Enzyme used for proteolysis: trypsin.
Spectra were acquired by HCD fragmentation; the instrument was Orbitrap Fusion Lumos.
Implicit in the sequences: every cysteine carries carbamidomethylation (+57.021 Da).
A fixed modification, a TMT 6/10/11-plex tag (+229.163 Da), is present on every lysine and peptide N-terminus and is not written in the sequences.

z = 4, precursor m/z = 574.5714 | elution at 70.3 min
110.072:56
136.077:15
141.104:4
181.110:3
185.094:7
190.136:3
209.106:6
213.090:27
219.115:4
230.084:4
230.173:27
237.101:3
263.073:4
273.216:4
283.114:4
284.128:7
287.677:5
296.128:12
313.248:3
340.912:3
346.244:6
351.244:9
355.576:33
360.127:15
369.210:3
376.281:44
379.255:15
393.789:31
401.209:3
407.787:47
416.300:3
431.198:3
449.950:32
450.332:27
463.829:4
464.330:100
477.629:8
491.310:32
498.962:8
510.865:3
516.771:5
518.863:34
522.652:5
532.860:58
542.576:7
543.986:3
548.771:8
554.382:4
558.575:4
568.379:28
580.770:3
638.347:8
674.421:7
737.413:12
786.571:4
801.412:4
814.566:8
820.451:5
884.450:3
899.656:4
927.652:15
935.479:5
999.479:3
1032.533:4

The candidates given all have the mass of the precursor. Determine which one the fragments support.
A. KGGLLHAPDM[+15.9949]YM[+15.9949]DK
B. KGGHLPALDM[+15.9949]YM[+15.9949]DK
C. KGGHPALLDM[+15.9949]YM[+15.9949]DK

A, i.e. KGGLLHAPDM[+15.9949]YM[+15.9949]DK. Counting the matched b and y ions gives 18 for A, 9 for B and 9 for C.

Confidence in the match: 99%
Peak assignments:
* 110.07 = imm. H
* 136.08 = imm. Y
* 181.11 = internal HA-CO
* 185.09 = internal PD-CO
* 209.11 = internal HA
* 213.09 = internal PD
* 230.17 = intact tag
* 263.07 = internal DM[+15.9949]
* 284.13 = internal APD
* 351.24 = b3++
* 355.58 = b6+++
* 360.13 = internal PDM[+15.9949]
* 369.21 = y4-CH4SO++
* 376.28 = y1
* 379.26 = b7+++
* 401.21 = y4++
* 407.79 = b4++
* 449.95 = b9+++
* 464.33 = b5++
* 491.31 = y2
* 498.96 = b10+++
* 532.86 = b6++
* 548.77 = y7-CH4SO++
* 558.58 = precursor-CH4SO++++
* 568.38 = b7++
* 580.77 = y7++
* 638.35 = y3
* 674.42 = b9++
* 737.41 = y4-CH4SO
* 786.57 = a4
* 801.41 = y4
* 814.57 = b4
* 884.45 = y5-CH4SO
* 899.66 = a5
* 927.65 = b5
* 999.48 = y6-CH4SO